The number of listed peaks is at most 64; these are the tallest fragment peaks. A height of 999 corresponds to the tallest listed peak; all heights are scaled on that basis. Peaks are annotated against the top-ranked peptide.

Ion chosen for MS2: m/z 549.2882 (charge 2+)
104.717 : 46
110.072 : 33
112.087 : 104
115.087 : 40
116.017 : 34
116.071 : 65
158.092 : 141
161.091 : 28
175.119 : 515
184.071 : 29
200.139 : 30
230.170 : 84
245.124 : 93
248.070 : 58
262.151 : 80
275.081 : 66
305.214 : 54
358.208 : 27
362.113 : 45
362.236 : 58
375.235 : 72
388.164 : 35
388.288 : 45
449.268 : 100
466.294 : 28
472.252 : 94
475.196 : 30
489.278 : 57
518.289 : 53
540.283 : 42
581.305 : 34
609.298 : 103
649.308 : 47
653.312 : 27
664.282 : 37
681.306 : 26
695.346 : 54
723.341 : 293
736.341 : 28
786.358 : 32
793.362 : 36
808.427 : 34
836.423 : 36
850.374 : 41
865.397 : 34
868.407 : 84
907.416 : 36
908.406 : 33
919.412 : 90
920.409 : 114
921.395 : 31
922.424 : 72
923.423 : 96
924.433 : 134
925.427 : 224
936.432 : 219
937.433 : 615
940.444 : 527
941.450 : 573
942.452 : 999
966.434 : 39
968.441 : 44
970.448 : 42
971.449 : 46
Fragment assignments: 175.12 -> y1 +R, 262.15 -> y2 +S, 375.24 -> y3 +L, 489.28 -> y4 +N, 649.31 -> y5 +C(cam), 736.34 -> y6 +S, 362.24 -> b1 +(tmtpro)-G, 449.27 -> b2 +S, 609.30 -> b3 +C(cam), 723.34 -> b4 +N, 836.42 -> b5 +L, 158.09 -> y1-NH3, 245.12 -> y2-NH3, 358.21 -> y3-NH3, 472.25 -> y4-NH3, 581.31 -> a3, 695.35 -> a4, 808.43 -> a5, 540.28 -> parent-H2O++, 362.11 -> internal SC(cam)N, 388.16 -> internal C(cam)NL, 475.20 -> internal SC(cam)NL, 112.09 -> R-NH3 immonium, 305.21 -> tag ion
Peptide: (tmtpro)-GSC(cam)NLSR
Probability: 0.99
Chemical formula: C37[13C]7H77N13[15N]2O15S
Mass error: -0.1 ppm
Protein: Glutamine--fructose-6-phosphate aminotransferase [isomerizing] 1 (GFPT1, Q06210)
Precursor neutral mass: 1096.562 Da
Order not fixed by the main ion series: none

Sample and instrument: Origin (species): Homo sapiens. The sample: strain: PC3; fraction: 5. Peptides were generated by digestion with trypsin. Instrument: Q Exactive, HCD.